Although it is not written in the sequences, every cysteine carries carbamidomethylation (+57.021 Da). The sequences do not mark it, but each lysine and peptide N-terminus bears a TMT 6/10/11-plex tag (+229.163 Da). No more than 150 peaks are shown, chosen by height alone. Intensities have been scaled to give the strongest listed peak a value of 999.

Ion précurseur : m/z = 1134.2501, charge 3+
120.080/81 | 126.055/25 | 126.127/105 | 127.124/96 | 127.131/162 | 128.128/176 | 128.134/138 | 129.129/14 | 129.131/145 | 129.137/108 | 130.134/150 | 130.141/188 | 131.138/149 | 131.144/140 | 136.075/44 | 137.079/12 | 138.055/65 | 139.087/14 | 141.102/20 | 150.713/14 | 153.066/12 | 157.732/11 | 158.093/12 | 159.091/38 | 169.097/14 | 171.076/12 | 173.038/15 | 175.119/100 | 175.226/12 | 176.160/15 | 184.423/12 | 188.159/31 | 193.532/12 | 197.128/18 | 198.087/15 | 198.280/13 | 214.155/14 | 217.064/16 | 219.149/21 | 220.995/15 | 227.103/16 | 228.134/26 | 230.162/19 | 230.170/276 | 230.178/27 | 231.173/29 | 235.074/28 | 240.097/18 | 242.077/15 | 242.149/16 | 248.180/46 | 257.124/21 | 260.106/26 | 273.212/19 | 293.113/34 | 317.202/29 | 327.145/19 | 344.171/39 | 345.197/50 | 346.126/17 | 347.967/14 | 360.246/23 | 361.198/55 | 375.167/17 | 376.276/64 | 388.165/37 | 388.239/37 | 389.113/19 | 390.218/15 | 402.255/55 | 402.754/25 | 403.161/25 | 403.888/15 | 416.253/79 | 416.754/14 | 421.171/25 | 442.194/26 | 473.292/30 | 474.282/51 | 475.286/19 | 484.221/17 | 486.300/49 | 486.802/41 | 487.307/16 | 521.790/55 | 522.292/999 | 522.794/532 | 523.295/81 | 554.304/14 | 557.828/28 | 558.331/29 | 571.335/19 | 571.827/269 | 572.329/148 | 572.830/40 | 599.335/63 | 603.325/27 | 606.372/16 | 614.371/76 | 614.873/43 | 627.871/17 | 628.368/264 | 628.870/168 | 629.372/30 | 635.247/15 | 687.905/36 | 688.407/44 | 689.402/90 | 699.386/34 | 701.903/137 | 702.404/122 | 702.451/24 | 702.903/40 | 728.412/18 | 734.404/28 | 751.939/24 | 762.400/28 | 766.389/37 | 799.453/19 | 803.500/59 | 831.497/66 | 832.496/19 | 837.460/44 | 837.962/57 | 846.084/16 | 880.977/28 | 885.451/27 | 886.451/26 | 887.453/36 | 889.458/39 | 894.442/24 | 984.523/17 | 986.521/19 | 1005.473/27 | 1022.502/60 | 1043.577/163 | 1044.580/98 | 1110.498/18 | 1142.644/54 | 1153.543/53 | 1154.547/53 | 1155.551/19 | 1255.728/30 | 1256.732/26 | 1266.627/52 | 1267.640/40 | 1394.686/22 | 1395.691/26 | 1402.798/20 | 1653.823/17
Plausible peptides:
* DKEPDVLFVGDSM(+15.99)VQLMQQYEIWR (confidence 99%)
Monoisotopic mass: 3399.7249 Da | From protein: Platelet-activating factor acetylhydrolase IB subunit alpha2 (Pafah1b2, O35264) | Protein positions: 37-60 | Measured neutral mass: 3399.728 Da | Stretches of unproven order: P4-D5, V9-D11, M13-V14
Fragment ions: 175.119 [y1]; 361.198 [y2]; 474.282 [y3]; 603.325 [y4]; 766.389 [y5]; 894.442 [y6]; 1022.502 [y7]; 1153.543 [y8]; 1266.627 [y9]; 1394.686 [y10]; 345.197 [b1]; 702.451 [b2]; 831.497 [b3]; 416.253 [b3 2+]; 1043.577 [b5]; 522.292 [b5 2+]; 1142.644 [b6]; 571.827 [b6 2+]; 1255.728 [b7]; 628.368 [b7 2+]; 1402.798 [b8]; 701.903 [b8 2+]; 837.460 [b11 2+]; 880.977 [b12 2+]; 158.093 [y1-NH3]; 344.171 [y2-NH3]; 1005.473 [y7-NH3]; 317.202 [a1]; 803.500 [a3]; 214.155 [internal-QL-CO]; 217.064 [internal-SM(+15.99)-H2O]; 227.103 [internal-EP]; 228.134 [internal-VQ]; 235.074 [internal-SM(+15.99)]; 242.149 [internal-QL]; 257.124 [internal-QQ]; 260.106 [internal-MQ]; 293.113 [internal-YE]; 375.167 [internal-M(+15.99)VQ]; 388.165 [internal-MQQ]; 403.161 [internal-QYE-H2O]; 421.171 [internal-QYE]; 487.307 [internal-KE]; 699.386 [internal-KEPD]; 120.080 [imm(F)]; 136.075 [imm(Y)]; 159.091 [imm(W)]; 230.170 [whole tag]; 126.127 [tag reporter]; 127.124 [tag reporter]; 127.131 [tag reporter]; 128.128 [tag reporter]; 128.134 [tag reporter]; 129.129 [tag reporter]; 129.131 [tag reporter]; 129.137 [tag reporter]; 130.134 [tag reporter]; 130.141 [tag reporter]; 131.138 [tag reporter]; 131.144 [tag reporter]; 137.079 [imm(Y) isotope]; 231.173 [whole tag isotope]; 416.754 [b3 2+ isotope]; 475.286 [y3 isotope]; 522.794 [b5 2+ isotope]; 523.295 [b5 2+ 2nd isotope]; 572.329 [b6 2+ isotope]; 572.830 [b6 2+ 2nd isotope]; 628.870 [b7 2+ isotope]; 629.372 [b7 2+ 2nd isotope]; 702.404 [b8 2+ isotope]; 702.903 [b8 2+ 2nd isotope]; 832.496 [b3 isotope]; 837.962 [b11 2+ isotope]; 1044.580 [b5 isotope]; 1154.547 [y8 isotope]; 1155.551 [y8 2nd isotope]; 1256.732 [b7 isotope]; 1267.640 [y9 isotope]; 1395.691 [y10 isotope]

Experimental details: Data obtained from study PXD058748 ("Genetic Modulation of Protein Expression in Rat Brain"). Organism of origin: Rattus norvegicus. Conditions of this sample: material: whole brain. Peptides were produced with trypsin as the protease. The peptide ions were fragmented by HCD; the mass spectrometer was Orbitrap Fusion.